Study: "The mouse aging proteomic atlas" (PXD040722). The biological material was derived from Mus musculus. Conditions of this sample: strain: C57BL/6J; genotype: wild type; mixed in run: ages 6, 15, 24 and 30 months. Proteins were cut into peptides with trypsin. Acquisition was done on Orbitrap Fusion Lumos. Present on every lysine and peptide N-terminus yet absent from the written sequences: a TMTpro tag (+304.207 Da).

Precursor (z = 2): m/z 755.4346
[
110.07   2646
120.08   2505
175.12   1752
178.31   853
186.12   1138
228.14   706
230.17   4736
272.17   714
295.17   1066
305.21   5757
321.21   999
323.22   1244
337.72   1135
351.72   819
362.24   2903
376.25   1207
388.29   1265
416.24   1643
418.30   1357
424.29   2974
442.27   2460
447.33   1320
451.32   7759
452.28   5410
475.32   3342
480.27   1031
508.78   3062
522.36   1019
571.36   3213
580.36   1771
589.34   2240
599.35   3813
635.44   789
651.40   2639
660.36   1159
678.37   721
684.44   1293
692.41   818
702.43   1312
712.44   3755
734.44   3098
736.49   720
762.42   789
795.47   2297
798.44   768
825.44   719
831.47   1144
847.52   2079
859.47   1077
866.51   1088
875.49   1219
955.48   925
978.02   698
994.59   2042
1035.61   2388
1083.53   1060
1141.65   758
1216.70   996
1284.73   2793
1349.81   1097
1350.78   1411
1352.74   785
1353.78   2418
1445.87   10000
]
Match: FFLM[+15.9949]AEK
Confidence in the match: 99%
Alternative assignments: -
Formula: C59[13C]14H114N10[15N]4O17S
Bond coverage: 6 of 6
Source protein: Tetratricopeptide repeat protein 21B (Ttc21b, Q0HA38)
Protein positions: 1007-1013
Protein's organism: Mus musculus
Measured neutral mass: 1508.855 Da
Fragment matches:
451.32,y1+
580.36,y2+
651.40,y3+
798.44,y4+
452.28,b1+
599.35,b2+
712.44,b3+
859.47,b4+
734.44,y4-CH4SO+
847.52,y5-CH4SO+
994.59,y6-CH4SO+
795.47,b4-CH4SO+
866.51,b5-CH4SO+
424.29,a1+
571.36,a2+
684.44,a3+
120.08,F immonium
305.21,tag ion